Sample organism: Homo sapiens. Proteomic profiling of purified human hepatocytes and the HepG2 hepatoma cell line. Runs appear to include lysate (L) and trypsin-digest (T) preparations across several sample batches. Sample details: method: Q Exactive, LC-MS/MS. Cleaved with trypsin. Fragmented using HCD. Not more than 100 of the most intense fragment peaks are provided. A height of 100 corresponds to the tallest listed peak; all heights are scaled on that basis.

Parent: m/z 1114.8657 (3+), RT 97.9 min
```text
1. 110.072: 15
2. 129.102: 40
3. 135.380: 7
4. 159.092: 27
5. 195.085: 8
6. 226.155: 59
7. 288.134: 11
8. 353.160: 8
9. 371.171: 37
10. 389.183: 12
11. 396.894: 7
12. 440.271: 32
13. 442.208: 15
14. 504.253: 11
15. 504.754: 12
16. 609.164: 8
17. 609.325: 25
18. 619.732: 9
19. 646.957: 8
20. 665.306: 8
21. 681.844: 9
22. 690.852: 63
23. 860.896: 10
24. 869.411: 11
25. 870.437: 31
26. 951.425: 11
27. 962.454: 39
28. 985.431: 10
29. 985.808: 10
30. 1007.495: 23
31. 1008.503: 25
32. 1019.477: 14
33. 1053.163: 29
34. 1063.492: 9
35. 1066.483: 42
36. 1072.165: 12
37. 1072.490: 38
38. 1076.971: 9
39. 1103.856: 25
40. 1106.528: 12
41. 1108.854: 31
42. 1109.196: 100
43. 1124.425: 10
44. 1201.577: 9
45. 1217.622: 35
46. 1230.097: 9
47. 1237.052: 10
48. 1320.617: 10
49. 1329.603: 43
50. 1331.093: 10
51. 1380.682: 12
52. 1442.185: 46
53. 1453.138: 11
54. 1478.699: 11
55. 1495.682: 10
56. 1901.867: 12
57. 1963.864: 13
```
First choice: WTTAPKPTMADELYNQDYPIHSVEDRHK - high, 90%
Mass error: -0.7 ppm | Backbone bonds with an ion: 10 of 27 | Source protein: Glycine amidinotransferase, mitochondrial (GATM, P50440) | Order taken from the database: W1-T2, P5-E12, L13-Y14, N15-D17, P19-I20, S22-D25, R26-K28
Ion assignments:
440.271 y3
870.437 y7
1007.495 y8
504.253 y8^2
1217.622 y10
609.325 y10^2
1380.682 y11
690.852 y11^2
869.411 y14^2
1442.185 y24^2
288.134 b2
389.183 b3
1329.603 b12
665.306 b12^2
1063.492 b18^2
129.102 y1-H2O
681.844 y11-H2O^2
1478.699 y12-NH3
860.896 y14-NH3^2
1320.617 y22-H2O^2
371.171 b3-H2O
442.208 b4-H2O
1108.854 prec-H2O^3
1109.196 prec-NH3^3
226.155 int(PK)
110.072 imm. H
159.092 imm. W
504.754 y8^2 13C
1008.503 y8 13C